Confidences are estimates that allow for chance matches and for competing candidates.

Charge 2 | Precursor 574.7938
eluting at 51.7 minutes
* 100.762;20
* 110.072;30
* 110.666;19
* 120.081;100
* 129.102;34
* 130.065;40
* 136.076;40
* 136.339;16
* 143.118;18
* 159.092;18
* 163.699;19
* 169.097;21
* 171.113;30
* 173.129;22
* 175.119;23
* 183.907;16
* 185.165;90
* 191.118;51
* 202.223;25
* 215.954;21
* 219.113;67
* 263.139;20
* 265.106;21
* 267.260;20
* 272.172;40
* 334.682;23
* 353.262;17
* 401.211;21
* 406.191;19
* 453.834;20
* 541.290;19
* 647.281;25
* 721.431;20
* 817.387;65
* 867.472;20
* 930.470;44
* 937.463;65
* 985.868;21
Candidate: FALGIMDEPR
Reliability: very strong, 99%
Not ruled out: none
Modified residues: none; Error: +3.0 ppm; Intensity explained: 36%; Source protein: ESX-1 secretion system protein EccCb1 (eccCb1, P9WNB1); Organism: Mycobacterium tuberculosis
Explained peaks:
y1: 175.119
y2: 272.172
y3: 401.211
y5: 647.281
y7: 817.387
y8: 930.470
b2: 219.113
a2: 191.118
imm F: 120.081

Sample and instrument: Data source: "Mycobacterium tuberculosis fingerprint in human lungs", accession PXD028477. The study's record names Homo sapiens and Mycobacterium tuberculosis H37Rv. Conditions of this sample: material: exhaled breath condensate; extract: total protein, trypsin digest. Enzymatic digestion was performed using trypsin. The experiment used Q Exactive HF-X as its mass spectrometer.